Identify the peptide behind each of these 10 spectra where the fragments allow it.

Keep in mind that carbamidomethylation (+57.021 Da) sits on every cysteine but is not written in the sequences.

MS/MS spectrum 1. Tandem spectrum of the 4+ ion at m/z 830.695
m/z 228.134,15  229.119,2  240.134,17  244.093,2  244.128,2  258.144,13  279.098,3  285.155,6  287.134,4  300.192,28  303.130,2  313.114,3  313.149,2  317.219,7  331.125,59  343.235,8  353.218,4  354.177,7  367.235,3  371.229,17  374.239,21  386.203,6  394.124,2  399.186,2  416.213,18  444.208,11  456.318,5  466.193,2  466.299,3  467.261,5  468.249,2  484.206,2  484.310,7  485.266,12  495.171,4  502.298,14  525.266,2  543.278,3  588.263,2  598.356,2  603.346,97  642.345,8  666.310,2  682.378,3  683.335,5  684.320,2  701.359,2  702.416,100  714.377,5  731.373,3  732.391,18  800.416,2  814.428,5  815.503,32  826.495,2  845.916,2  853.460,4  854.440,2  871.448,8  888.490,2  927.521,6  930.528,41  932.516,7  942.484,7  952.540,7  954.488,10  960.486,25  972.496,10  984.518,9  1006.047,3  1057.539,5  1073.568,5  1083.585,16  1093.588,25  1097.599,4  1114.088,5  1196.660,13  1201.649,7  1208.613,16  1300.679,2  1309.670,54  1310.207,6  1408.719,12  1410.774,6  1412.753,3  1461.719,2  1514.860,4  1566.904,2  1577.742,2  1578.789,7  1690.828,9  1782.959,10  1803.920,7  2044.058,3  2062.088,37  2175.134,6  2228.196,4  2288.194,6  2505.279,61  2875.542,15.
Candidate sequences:
1. SENIGSIIIMDKDKPVGLVTDYDIVTQGVAK isolated at M+1: 0.99
Modified residues: none
Bond coverage: 16 of 30
Annotated peaks:
228.134 → int. NI
229.119 → int. DI
240.134 → int. IGS-H2O
244.093 → int. EN
244.128 → int. DK
258.144 → int. IGS
279.098 → int. DY
285.155 → int. NIG
287.134 → int. TQG
300.192 → y3-NH3+
303.130 → a3+
313.114 → b3-H2O+
317.219 → y3+
331.125 → b3+
367.235 → int. PVGL
371.229 → int. IGSI
374.239 → y4+
386.203 → int. VTQG
394.124 → int. DYD
416.213 → a4+
444.208 → b4+
466.299 → int. PVGLV
484.206 → b5-NH3+
485.266 → y5-NH3+
495.171 → int. TDYD
502.298 → y5+
588.263 → b6+
603.346 → y6+
642.345 → b12-H2O++
683.335 → b7-H2O+
684.320 → b7-NH3+
702.416 → y7+
814.428 → b8+
815.503 → y8+
927.521 → b9+
930.528 → y9+
1093.588 → y10+
1208.613 → y11+
1300.679 → b24-NH3++
1309.670 → y12+
1408.719 → y13+
2875.542 → y27+

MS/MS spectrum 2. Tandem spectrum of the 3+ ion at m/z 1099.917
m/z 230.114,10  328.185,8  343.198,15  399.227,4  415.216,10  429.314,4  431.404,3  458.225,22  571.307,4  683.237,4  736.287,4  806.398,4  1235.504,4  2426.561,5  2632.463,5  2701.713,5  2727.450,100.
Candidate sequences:
1. (+43.01)-SVLDIPESVDLAVVAAPSRFTPAVMEEVGKK: 0.35
2. something else: 0.65
Annotated peaks:
230.114 → b2+
328.185 → int. VLD
343.198 → b3+
399.227 → int. VDLA
415.216 → int. SVDL
458.225 → b4+
571.307 → b5+
2727.450 → y26+

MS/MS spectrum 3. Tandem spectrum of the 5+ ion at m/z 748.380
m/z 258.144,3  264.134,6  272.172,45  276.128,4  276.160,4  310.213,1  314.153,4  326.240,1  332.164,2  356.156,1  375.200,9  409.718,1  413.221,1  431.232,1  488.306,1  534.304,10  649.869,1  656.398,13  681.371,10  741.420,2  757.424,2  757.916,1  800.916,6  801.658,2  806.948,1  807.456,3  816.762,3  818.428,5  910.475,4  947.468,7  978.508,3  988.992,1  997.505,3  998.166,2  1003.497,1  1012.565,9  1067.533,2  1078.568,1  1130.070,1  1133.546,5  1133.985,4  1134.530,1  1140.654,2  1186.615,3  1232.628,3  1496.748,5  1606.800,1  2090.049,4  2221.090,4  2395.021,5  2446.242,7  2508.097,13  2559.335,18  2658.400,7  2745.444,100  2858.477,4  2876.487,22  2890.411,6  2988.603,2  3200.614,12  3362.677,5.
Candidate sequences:
1. VFQYPLVNAVCHNGHELKVDEIDLQHFPVYR isolated at M+1: 0.60
2. something else: 0.40
Annotated peaks:
375.200 → b3+
409.718 → y6++
534.304 → y4+
681.371 → y5+
818.428 → y6+
2090.049 → b18-NH3+
2446.242 → y20+
2890.411 → y24+
3362.677 → y28+

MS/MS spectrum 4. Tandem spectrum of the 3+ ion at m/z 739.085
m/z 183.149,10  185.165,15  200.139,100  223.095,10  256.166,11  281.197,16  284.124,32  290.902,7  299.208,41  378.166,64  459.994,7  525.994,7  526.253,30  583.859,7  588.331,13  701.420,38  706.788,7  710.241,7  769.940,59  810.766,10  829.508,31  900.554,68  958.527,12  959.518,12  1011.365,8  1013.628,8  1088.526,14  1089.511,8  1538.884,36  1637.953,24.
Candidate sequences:
1. AKVYDVPADELIAKLAEQLK isolated at M+1: 0.99
Modified residues: none
Bond coverage: 10 of 19
Annotated peaks:
200.139 → b2+
281.197 → b3-H2O+
284.124 → int. PAD
299.208 → b3+
378.166 → int. VYD
526.253 → int. PADEL
588.331 → y5+
701.420 → y6+
769.940 → y14++
829.508 → y7+
900.554 → y8+
958.527 → y17++
1013.628 → y9+
1088.526 → b10+
1538.884 → y14+
1637.953 → y15+

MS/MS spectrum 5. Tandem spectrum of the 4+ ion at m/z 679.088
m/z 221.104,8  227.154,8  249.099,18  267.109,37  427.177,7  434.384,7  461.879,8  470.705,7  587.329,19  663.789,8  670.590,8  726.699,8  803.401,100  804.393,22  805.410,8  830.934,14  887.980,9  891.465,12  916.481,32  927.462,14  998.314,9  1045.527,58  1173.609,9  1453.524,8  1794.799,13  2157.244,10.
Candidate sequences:
1. EHAEHAAGHLSADTIKEISEK(+42.01)NQR: 0.40
2. something else: 0.60
Annotated peaks:
249.099 → b2-H2O+
267.109 → b2+
470.705 → b9++
587.329 → y4+
663.789 → b13++
803.401 → y6+
804.393 → b22+++
830.934 → y14++
916.481 → y7+
1045.527 → y8+
1173.609 → y9+

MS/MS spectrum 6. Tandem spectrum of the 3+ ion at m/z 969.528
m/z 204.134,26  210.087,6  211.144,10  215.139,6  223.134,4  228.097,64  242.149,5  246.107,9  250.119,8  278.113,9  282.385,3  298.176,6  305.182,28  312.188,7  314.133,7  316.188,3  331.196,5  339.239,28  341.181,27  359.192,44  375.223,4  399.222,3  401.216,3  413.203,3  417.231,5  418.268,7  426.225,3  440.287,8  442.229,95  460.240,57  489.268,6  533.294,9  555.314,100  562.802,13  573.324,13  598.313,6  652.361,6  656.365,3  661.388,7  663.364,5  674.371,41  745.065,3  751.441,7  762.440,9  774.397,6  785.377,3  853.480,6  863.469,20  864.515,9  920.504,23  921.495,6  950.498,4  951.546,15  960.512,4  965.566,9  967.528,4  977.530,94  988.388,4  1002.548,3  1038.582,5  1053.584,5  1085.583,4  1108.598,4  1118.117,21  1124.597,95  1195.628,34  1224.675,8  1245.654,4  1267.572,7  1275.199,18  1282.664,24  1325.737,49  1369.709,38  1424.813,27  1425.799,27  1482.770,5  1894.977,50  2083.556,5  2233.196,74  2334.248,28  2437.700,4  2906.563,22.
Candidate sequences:
1. (+43.01)-TTLTLTPLKPTDVLSSAFGGTTKDITGK: 0.90
Modified residues: carbamylation on the N-terminus
Bond coverage: 21 of 27
Annotated peaks:
204.134 → y2+
211.144 → int. PL
215.139 → int. TL
228.097 → b2-H2O+
246.107 → b2+
298.176 → int. TLT-H2O
305.182 → y3+
314.133 → int. PTD
316.188 → int. TLT
331.196 → y6++
339.239 → int. PLK
341.181 → b3-H2O+
359.192 → b3+
413.203 → int. PTDV
418.268 → y4+
440.287 → int. TPLK
442.229 → b4-H2O+
460.240 → b4+
489.268 → y10++
533.294 → y5+
555.314 → b5-H2O+
562.802 → y11++
573.324 → b5+
598.313 → y12++
656.365 → b6-H2O+
661.388 → y6+
663.364 → b12++
674.371 → b6+
762.440 → y7+
863.469 → y8+
920.504 → y9+
960.512 → y10-NH3+
977.530 → y10+
1108.598 → y22-NH3++
1124.597 → y11+
1195.628 → y12+
1282.664 → y13+
1325.737 → b12+
1369.709 → y14+
1424.813 → b13+
1482.770 → y15+
1894.977 → y19+
2233.196 → y22+
2334.248 → y23+
2906.563 → precursor+

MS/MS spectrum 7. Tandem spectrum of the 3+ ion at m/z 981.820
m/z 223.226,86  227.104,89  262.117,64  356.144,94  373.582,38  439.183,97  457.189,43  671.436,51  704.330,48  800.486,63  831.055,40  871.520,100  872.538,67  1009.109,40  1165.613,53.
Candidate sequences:
1. FNLSGANLDM(+15.99)ELPEETYMAEGLQIIK isolated at M+1: 0.50
2. FNLSGANLDMELPEETYM(+15.99)AEGLQIIK isolated at M+1: 0.05
3. something else: 0.45
The doubt is over which residue is modified.
Annotated peaks under the best match:
262.117 → b2+
356.144 → int. PEE
457.189 → int. PEET
671.436 → y6+
704.330 → b7+
800.486 → y7+
871.520 → y8+
1165.613 → y10+

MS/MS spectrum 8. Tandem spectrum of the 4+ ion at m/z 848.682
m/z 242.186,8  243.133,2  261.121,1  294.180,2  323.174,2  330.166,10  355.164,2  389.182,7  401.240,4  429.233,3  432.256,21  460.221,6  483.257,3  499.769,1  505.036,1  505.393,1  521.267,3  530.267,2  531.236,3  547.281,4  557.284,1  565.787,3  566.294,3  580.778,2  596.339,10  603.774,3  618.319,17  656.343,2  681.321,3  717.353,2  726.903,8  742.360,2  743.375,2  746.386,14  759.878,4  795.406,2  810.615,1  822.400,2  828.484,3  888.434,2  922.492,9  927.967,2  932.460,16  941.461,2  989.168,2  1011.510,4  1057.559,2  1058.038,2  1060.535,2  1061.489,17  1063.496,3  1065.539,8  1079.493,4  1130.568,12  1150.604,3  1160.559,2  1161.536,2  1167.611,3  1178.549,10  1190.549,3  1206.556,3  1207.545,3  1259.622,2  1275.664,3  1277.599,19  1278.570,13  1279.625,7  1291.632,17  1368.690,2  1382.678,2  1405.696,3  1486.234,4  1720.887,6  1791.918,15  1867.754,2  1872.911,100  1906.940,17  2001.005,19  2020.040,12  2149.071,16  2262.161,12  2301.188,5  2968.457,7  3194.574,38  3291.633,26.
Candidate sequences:
1. VPPQYAGQSYSVIKPAGELKSEEWQADGSLR isolated at M+1: 0.99
Modified residues: none
Bond coverage: 21 of 30
Annotated peaks:
242.186 → int. IK
243.133 → int. EL
294.180 → b3+
323.174 → int. PPQ
355.164 → int. PAGE
389.182 → int. PQY
432.256 → y4+
460.221 → int. PQYA
530.267 → y5-NH3+
547.281 → y5+
596.339 → int. PAGELK
618.319 → y6+
656.343 → b6+
746.386 → y7+
759.878 → y13++
888.434 → y16++
927.967 → b18-H2O++
932.460 → y8+
1057.559 → b20++
1061.489 → y9+
1065.539 → y29+++
1150.604 → y21++
1160.559 → b11-H2O+
1161.536 → b11-NH3+
1178.549 → b11+
1190.549 → y10+
1259.622 → b12-H2O+
1275.664 → y23++
1277.599 → b12+
1405.696 → y12+
1872.911 → y17+
2001.005 → y18+
3194.574 → y29+
3291.633 → y30+

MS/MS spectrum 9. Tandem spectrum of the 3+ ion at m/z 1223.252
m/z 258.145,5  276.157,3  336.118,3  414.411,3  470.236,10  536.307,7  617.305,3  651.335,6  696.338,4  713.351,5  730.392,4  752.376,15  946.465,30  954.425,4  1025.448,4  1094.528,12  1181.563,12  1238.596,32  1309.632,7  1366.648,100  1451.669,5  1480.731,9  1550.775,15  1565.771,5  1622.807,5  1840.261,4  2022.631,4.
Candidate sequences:
1. NGANLFLTDPSGTYIGYDAM(+15.99)AIGAGSDQVTDFLEK: 0.90
Modified residues: oxidation on M20
Bond coverage: 15 of 34
Annotated peaks:
258.145 → y2-H2O+
276.157 → y2+
336.118 → int. GYD
470.236 → b5+
536.307 → y4+
617.305 → b6+
651.335 → y5+
713.351 → b7-NH3+
730.392 → b7+
752.376 → y6+
946.465 → b9+
1094.528 → y9+
1181.563 → y10+
1238.596 → y11+
1309.632 → y12+
1366.648 → y13+
1451.669 → b14+
1550.775 → y15+

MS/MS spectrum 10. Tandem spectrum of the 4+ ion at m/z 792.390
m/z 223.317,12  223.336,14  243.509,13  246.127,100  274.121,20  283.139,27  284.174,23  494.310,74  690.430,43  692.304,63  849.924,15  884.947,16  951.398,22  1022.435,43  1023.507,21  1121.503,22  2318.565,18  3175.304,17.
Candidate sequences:
1. AEEGKISAGKDPMGLAAAALYVACVMNGENK isolated at M+1: 0.60
2. something else: 0.40
Annotated peaks:
692.304 → y6+
884.947 → b19++
951.398 → y8+
1022.435 → y9+
1121.503 → y10+

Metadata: Biological source: Nitrososphaera viennensis EN76. Digestion protease: trypsin. Mass spectrometer: Q Exactive Plus. Where isotope peaks gave a fragment's charge, it was converted to its singly charged m/z.